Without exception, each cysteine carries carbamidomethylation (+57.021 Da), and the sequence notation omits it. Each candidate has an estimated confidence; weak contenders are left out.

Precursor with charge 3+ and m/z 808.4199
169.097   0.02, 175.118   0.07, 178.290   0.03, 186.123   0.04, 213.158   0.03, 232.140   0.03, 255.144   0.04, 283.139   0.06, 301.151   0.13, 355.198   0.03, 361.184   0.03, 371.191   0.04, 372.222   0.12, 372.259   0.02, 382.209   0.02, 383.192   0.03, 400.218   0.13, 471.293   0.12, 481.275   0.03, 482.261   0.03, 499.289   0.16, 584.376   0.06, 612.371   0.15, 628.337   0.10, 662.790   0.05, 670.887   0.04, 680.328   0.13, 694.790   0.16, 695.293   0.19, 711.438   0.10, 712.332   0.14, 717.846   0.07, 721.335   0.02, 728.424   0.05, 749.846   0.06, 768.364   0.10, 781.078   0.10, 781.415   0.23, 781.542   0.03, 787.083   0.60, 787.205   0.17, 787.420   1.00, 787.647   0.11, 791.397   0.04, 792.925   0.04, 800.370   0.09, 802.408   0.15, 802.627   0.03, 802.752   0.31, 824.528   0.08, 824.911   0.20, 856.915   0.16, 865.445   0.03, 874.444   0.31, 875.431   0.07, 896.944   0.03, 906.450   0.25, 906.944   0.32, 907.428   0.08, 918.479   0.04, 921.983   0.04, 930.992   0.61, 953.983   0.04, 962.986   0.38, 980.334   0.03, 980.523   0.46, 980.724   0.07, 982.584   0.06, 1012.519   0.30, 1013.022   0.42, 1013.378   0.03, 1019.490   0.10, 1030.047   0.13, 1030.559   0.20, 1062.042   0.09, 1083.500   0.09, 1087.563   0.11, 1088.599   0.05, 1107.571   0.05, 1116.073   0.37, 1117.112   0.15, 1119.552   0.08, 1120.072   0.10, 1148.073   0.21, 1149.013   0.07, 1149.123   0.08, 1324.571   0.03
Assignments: 175.12 [y1+ +R], 1083.50 [y10+], 721.34 [y12++ +W(+15.99)R], 749.85 [y13++ +G], 800.37 [y14++ +T], 856.92 [y15++ +L], 906.45 [y16++ +V], 962.99 [y17++ +I], 1012.52 [y18++ +V], 1062.04 [y19++ +V], 1148.07 [y21++ +GD], 186.12 [b2+ +KG], 301.15 [b3+ +D], 400.22 [b4+ +V], 499.29 [b5+ +V], 612.37 [b6+ +I], 711.44 [b7+ +V], 824.53 [b8+ +L], 982.58 [b10+ +TG], 670.89 [b12++ +W(+15.99)R], 712.33 [y12-H2O++], 953.98 [y17-H2O++], 169.10 [b2-NH3+], 283.14 [b3-H2O+], 382.21 [b4-H2O+], 383.19 [b4-NH3+], 481.28 [b5-H2O+], 482.26 [b5-NH3+], 1116.07 [b21-H2O++], 372.22 [a4+], 471.29 [a5+], 584.38 [a6+], 802.41 [precursor-H2O+++], 802.75 [precursor-NH3+++], 371.19 [internal-GDVV], 906.94 [y16++ 13C], 1013.02 [y18++ 13C]
Peptide candidates:
#1 KGDVVIVLTGW(+15.99)RP(+15.99)GSGFTNTMR, 50%
#2 KGDVVIVLTGW(+15.99)RPGSGFTNTM(+15.99)R, 20%
#3 something unlisted, 30%
Positional isomers that this scan does not fully resolve.
Observed mass: 2422.238 Da

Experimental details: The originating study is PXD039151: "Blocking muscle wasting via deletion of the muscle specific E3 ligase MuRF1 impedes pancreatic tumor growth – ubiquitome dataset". The sample was prepared from Mus musculus. Experimental condition: material: tibialis anterior muscle (pooled); extract: diGly (K-ε-GG) ubiquitin remnant peptide enrichment. For digestion, trypsin was used. Acquisition: HCD on Orbitrap Fusion Lumos.